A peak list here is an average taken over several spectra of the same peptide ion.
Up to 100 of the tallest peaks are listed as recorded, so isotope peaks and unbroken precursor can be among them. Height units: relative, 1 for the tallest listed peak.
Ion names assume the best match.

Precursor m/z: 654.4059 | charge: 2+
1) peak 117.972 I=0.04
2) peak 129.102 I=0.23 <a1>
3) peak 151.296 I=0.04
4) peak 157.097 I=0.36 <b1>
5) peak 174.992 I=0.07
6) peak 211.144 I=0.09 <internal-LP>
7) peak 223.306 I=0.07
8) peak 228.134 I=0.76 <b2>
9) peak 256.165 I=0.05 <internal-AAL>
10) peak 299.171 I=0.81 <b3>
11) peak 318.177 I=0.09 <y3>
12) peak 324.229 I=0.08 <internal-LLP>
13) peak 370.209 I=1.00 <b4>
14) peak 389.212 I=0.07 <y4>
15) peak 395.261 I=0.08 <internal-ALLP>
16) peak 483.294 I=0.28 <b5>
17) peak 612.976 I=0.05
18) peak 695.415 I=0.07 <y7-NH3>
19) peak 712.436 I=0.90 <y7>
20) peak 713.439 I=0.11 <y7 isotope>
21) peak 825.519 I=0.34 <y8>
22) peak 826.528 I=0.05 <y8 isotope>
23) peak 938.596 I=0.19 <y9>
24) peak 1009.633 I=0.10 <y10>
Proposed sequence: (carb)-LAAALLPLLANGK
Estimated confidence: almost certain
PTMs: carbamylation on the N-terminus
Formula: C60H106N16O16
Calculated mass: 1306.7973 Da
Share of listed intensity explained: 95%
Bonds covered: 8 of 12
Taxon: Escherichia coli
Stretches of unproven order: P7-L9, N11-K13

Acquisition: Sampled organism(s): Escherichia coli. Fragmentation method: HCD.